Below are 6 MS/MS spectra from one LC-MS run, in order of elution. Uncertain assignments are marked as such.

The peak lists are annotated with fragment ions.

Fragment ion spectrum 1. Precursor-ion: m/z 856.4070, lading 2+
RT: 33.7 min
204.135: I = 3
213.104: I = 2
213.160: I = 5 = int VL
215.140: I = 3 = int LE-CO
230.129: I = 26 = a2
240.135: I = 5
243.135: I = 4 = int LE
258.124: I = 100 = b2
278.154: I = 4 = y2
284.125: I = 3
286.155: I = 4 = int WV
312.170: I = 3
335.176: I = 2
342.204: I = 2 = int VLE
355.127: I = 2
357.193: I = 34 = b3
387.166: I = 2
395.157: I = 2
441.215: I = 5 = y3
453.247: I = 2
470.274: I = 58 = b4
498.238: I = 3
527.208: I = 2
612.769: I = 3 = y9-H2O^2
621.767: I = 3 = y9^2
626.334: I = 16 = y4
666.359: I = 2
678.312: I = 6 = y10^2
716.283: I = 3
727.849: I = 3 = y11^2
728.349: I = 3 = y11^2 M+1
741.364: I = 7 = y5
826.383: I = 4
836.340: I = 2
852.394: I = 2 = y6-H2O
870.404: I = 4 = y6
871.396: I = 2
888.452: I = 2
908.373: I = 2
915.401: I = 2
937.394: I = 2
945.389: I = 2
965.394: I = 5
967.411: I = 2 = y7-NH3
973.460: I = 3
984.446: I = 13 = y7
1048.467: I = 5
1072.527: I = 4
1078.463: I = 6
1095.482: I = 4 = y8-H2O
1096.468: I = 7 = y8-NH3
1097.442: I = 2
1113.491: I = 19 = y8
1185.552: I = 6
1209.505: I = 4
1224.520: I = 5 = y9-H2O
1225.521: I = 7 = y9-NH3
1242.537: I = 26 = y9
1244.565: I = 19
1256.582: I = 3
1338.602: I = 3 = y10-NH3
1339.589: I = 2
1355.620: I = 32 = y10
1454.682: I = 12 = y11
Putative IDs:
1) AWVLEENEDK[Carbamidomethyl]YMK (0.40)
2) AWVLEENEDKYMK[Carbamidomethyl] (0.20)
3) AWVLEENEDKYM[Carbamidomethyl]K (0.15)
4) anything else (0.25)
Same sequence; the site is what is uncertain.

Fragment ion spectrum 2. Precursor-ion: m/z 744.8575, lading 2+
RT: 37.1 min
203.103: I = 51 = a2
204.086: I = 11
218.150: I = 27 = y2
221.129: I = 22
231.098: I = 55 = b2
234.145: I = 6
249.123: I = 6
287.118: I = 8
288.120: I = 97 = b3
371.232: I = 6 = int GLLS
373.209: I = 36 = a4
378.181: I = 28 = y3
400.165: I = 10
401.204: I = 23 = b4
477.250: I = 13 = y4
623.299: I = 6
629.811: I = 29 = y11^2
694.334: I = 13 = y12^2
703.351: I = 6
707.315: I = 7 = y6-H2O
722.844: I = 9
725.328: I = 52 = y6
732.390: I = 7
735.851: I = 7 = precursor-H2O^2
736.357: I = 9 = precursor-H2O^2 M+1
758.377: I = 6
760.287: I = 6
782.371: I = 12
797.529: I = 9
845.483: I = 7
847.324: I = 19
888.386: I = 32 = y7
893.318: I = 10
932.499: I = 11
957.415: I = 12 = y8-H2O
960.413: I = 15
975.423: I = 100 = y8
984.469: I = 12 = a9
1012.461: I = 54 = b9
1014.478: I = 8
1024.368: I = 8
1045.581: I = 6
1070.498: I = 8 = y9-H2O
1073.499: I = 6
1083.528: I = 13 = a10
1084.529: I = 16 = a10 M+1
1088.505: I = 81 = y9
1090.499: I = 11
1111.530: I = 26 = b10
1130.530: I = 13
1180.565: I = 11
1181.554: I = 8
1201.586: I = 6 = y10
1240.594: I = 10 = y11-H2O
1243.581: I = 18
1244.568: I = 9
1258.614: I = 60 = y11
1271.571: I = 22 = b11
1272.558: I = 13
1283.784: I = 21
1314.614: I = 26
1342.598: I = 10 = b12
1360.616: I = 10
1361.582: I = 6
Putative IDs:
1) TEGLLSYPEVC[Carbamidomethyl]AK with a sodium ion in place of a proton (+21.982 Da) (unlocalised) (0.90)

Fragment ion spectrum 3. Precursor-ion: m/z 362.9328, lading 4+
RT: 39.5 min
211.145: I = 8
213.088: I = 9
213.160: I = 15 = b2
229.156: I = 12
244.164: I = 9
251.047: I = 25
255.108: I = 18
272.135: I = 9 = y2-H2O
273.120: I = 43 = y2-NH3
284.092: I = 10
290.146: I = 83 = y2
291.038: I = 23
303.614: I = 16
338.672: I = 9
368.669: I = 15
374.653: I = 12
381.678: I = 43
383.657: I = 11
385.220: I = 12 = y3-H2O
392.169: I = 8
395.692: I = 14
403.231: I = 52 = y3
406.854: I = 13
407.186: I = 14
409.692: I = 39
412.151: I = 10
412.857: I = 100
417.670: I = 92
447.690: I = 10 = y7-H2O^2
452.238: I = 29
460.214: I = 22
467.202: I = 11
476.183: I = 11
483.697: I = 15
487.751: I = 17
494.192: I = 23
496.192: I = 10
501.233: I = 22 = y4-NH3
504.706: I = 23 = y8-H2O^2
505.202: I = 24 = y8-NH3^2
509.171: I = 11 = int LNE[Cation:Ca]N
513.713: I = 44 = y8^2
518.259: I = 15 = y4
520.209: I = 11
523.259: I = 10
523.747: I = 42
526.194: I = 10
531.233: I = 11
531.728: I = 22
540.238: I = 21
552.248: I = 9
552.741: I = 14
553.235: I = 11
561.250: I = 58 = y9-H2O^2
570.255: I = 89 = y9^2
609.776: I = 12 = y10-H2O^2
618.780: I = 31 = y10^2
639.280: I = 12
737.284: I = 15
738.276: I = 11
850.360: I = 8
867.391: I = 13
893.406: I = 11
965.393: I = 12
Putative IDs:
1) LVPLNENLDIDR with a calcium ion in place of two protons (+37.947 Da) (unlocalised) (0.90)

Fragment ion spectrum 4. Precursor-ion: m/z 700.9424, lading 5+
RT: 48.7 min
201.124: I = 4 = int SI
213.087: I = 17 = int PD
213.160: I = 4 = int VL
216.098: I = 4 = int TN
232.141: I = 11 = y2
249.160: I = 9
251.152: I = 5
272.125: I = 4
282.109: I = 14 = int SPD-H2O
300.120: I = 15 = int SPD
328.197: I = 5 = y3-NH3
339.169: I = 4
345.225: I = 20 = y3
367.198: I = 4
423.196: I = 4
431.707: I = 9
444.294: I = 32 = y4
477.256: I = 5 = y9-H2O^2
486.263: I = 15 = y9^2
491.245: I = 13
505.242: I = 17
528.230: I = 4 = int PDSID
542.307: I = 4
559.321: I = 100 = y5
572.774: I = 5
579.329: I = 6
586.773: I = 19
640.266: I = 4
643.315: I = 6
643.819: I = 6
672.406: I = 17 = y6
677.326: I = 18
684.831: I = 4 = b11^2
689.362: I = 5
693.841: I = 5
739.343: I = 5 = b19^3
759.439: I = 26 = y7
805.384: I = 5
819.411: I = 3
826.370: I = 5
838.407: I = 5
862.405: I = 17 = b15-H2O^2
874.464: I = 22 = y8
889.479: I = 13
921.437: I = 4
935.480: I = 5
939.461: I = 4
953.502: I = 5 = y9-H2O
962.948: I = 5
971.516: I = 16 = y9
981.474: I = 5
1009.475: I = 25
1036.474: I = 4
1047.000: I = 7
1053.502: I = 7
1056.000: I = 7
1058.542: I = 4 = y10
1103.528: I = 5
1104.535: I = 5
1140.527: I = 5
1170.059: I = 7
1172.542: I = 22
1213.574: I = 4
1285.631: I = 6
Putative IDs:
1) IRDM[Oxidation]IDQGFYITNTGEHVSINSPDSIDVLGR and a sodium ion in place of a proton (+21.982 Da), position not fixed by the fragments (0.40)
2) anything else (0.60)

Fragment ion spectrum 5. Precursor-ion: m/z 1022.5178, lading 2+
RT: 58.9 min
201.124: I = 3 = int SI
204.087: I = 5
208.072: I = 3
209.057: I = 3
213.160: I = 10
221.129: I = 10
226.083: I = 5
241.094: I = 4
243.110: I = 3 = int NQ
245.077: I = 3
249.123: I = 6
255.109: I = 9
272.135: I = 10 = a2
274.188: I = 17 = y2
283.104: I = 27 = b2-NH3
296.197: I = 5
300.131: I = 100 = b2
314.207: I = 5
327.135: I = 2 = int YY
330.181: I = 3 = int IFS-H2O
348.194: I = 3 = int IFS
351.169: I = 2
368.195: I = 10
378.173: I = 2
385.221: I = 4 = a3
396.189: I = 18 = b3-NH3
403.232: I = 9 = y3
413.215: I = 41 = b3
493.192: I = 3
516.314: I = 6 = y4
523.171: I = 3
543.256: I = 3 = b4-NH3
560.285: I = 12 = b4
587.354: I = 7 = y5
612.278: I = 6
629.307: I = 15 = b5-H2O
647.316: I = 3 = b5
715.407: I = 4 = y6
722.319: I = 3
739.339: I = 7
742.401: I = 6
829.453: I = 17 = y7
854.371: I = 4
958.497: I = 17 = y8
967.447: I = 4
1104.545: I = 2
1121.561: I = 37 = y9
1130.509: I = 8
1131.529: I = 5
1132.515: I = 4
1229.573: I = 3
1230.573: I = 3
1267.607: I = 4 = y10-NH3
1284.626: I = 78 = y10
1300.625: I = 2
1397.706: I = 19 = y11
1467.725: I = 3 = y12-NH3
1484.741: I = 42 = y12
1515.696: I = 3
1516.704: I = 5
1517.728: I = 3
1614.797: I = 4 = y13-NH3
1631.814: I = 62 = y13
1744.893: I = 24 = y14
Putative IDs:
1) [Carbamidomethyl]-NQIFSIYYENQALEVR (0.70)
2) anything else (0.30)

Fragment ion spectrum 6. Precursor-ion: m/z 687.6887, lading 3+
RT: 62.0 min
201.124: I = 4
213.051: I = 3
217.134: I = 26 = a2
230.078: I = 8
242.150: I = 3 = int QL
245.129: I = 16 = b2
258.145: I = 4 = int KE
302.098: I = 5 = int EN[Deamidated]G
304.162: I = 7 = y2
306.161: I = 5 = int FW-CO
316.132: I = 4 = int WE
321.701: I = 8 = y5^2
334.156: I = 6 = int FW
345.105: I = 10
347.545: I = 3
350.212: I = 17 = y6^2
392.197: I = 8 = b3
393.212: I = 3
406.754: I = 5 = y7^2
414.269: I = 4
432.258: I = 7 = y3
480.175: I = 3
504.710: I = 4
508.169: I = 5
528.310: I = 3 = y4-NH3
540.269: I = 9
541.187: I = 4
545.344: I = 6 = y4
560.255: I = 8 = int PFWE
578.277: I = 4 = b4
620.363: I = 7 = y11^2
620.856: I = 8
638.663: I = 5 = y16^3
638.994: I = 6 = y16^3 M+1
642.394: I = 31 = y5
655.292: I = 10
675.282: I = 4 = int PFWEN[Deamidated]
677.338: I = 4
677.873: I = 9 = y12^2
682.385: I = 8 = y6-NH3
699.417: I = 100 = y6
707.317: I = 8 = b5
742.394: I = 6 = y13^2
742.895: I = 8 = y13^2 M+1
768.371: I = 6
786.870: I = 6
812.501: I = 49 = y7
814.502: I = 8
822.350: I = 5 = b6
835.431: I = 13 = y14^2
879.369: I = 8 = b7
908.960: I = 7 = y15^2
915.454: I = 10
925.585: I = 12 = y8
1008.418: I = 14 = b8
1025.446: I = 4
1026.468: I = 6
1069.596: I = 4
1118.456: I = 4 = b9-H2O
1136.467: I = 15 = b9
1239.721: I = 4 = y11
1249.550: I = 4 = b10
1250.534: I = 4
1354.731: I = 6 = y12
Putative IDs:
1) FPFWEN[Deamidated]GEQLIGPLKER (0.95)

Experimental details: The sample under study is from Galleria mellonella. Conditions of this sample: material: saliva; time: larva; medium: beeswax. The digestion used trypsin. Instrument | Q Exactive HF.